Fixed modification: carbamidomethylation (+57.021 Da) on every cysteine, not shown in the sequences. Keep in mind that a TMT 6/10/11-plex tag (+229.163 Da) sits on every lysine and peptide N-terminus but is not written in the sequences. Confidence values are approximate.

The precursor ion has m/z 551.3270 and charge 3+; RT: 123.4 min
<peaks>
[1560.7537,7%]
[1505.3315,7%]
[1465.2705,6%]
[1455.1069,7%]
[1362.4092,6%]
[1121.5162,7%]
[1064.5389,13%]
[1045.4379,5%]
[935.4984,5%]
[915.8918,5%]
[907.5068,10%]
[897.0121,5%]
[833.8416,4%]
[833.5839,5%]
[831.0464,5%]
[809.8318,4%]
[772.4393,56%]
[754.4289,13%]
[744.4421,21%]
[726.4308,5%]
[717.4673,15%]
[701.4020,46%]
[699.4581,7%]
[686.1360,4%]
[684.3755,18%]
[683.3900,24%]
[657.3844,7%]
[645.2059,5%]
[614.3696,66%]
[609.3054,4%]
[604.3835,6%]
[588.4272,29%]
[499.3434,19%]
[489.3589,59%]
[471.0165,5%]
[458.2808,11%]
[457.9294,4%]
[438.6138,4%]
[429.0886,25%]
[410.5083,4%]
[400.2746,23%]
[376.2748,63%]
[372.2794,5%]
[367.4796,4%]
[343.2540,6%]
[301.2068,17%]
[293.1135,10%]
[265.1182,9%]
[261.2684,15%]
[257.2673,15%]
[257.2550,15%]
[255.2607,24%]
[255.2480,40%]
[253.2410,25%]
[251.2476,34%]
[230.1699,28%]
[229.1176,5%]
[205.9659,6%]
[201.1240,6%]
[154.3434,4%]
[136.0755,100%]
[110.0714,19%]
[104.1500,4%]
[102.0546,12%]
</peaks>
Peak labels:
102.0546  Imm-E
136.0755  Imm-Y
201.1240  internal EV-CO
229.1176  internal EV
230.1699  whole tag
265.1182  internal YE-CO
293.1135  internal YE
301.2068  b1
372.2794  a2
376.2748  y1
400.2746  b2
489.3589  y2
499.3434  b3
588.4272  y3
614.3696  b4
683.3900  b5-H2O
699.4581  y4-H2O
701.4020  b5
717.4673  y4
744.4421  a6
754.4289  b6-H2O
772.4393  b6
907.5068  a7
935.4984  b7
1064.5389  b8
Proposed sequence: AVVDSAYEVIK
Posterior probability: 99%
Modifications: only the fixed ones | Elemental formula: C70[13C]8H128N14[15N]2O22 | Monoisotopic mass: 1650.9598 Da | Precursor mass error: -0.4 ppm | Matched intensity: 63% | Bond coverage: 10 of 10 | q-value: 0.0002 | Taxon: Cyprinodon variegatus

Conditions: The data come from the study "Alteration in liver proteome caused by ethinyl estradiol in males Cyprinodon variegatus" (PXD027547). Taxonomy: Cyprinodon variegatus. Recorded for this sample: run type: fraction series; material: liver; sex: male; TMT mix: 5 ethinyl estradiol 100 ng/L pools and 5 solvent control (DMSO) pools; time: 7 days exposure. The digesting enzyme was trypsin. Tandem mass spectra were obtained on LTQ Orbitrap Elite.